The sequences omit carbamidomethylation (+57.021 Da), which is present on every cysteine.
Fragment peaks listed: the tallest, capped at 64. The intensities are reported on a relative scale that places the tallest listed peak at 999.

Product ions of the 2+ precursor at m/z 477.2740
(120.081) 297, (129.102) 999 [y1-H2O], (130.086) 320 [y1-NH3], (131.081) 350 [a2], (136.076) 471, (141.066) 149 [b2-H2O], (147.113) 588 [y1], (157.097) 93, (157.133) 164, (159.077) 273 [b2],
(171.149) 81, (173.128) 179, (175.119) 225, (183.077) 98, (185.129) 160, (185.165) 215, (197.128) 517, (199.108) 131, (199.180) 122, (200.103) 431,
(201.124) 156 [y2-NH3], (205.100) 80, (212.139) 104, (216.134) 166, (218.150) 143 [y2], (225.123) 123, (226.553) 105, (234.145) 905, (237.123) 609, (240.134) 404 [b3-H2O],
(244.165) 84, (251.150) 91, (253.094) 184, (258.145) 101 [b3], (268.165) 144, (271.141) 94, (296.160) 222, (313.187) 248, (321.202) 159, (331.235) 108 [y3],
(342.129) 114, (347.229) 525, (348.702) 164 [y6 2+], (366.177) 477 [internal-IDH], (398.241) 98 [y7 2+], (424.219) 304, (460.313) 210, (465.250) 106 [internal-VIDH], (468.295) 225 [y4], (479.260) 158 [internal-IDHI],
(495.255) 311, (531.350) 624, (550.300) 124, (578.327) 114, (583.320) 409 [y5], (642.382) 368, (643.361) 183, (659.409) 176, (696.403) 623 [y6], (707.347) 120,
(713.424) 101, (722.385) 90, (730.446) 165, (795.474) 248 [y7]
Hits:
1. GTVIDHIAK, 99%
Modifications: none; Chemical formula: C42H72N12O13; Precursor error: -0.8 ppm; Matched intensity: 38%; Bonds covered: 7 of 8; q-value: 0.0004; Measured neutral mass: 952.533 Da; Order not shown by the fragments: G1-T2

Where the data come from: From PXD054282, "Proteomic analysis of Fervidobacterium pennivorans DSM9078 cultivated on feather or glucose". The analysed material came from Fervidobacterium pennivorans DSM 9078. The sample: strain: DSM 9078; genome: CP003260. Protein cleavage by trypsin. Measured on Orbitrap Exploris 480.